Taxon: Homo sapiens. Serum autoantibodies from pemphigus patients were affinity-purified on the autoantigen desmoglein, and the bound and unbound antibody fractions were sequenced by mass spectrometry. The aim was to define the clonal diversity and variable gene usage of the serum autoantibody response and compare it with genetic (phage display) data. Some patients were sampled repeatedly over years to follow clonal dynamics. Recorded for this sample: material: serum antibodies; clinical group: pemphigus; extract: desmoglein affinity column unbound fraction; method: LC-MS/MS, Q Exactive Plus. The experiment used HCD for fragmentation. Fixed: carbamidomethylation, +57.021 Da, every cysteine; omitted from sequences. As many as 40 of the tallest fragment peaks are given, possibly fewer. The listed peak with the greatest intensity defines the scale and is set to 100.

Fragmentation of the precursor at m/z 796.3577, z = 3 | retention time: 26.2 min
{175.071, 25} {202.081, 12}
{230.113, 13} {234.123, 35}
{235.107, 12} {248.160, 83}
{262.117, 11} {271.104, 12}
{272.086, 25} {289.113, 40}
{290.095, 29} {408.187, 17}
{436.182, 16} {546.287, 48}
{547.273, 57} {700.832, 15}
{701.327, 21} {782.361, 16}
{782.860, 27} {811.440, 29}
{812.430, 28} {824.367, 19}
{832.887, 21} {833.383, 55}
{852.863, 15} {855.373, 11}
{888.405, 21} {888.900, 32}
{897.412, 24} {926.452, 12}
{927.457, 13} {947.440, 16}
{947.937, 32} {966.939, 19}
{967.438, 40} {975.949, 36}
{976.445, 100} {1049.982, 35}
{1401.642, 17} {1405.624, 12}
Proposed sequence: SSNFGTQTYTCNVDHKPSN(+0.98)TK - confident, 99%
Modifications: deamidation on N19
Calculated mass: 2386.0496 Da
Bonds covered: 12 of 20
Source protein: Immunoglobulin heavy constant gamma 2 (IGHG2, P01859)
Species: Homo sapiens
Observed mass: 2386.051 Da
Order not fixed by the main ion series: T10-V13, H15-K16, P17-N19, T20-K21
Marked peaks:
{175.071, 25}(b2) {202.081, 12}(int. SN)
{230.113, 13}(int. TQ) {234.123, 35}(int. NF-CO)
{235.107, 12}(?) {248.160, 83}(y2)
{262.117, 11}(int. NF) {271.104, 12}(b3-H2O)
{272.086, 25}(b3-NH3) {289.113, 40}(b3)
{290.095, 29}(?) {408.187, 17}(a4)
{436.182, 16}(b4) {546.287, 48}(?)
{547.273, 57}(y5) {700.832, 15}(?)
{701.327, 21}(y12++) {782.361, 16}(?)
{782.860, 27}(y13++) {811.440, 29}(?)
{812.430, 28}(y7) {824.367, 19}(?)
{832.887, 21}(?) {833.383, 55}(y14++)
{852.863, 15}(?) {855.373, 11}(?)
{888.405, 21}(y15-H2O++) {888.900, 32}(y15-NH3++)
{897.412, 24}(y15++) {926.452, 12}(?)
{927.457, 13}(y8) {947.440, 16}(?)
{947.937, 32}(y16++) {966.939, 19}(?)
{967.438, 40}(y17-H2O++) {975.949, 36}(?)
{976.445, 100}(y17++) {1049.982, 35}(y18++)
{1401.642, 17}(y12) {1405.624, 12}(?)